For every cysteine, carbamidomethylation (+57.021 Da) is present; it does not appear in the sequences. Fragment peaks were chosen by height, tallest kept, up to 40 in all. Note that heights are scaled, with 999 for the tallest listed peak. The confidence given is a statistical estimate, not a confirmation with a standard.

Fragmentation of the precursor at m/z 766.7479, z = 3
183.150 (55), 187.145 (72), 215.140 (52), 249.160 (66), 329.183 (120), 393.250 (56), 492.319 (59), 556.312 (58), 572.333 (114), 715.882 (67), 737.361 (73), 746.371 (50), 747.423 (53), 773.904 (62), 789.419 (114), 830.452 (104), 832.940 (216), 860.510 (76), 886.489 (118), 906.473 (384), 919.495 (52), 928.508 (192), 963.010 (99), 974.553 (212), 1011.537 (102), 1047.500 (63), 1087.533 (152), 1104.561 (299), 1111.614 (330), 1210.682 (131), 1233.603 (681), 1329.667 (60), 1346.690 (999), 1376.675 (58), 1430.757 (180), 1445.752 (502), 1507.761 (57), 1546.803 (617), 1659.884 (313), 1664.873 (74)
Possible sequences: {"YLPLFSFGYVHNLESLLASK": 0.99}
Molecular formula: C111H164N24O29 | Error: +5.3 ppm | Bonds covered: 11 of 19 | Source protein: DnaJ domain-containing protein (BN1205_023720, B6KJQ3) | Position in protein: 454-473 | Species: Toxoplasma gondii
Peaks accounted for:
249.160	a2
556.312	y10++
715.882	y13++
747.423	y7
789.419	y14++
832.940	y15++
860.510	y8
906.473	y16++
963.010	y17++
974.553	y9
1011.537	y18++
1111.614	y10
1210.682	y11
1430.757	y13
1664.873	y15

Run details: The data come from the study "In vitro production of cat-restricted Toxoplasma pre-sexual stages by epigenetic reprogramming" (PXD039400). The study's record names Homo sapiens and Toxoplasma gondii RH. Experimental condition: strain: RH AP2XII-1 mAID / AP2XI-2 mAID; material: infected human foreskin fibroblast cells; genotype: AP2XII-1 and AP2XI-2 conditional double knockdown (auxin-inducible degron); treatment: indole-3-acetic acid (AP2 depletion); time: 48 h; medium: DMEM with 10% fetal bovine serum. Protease for the digest: trypsin. MS used: Q Exactive HF.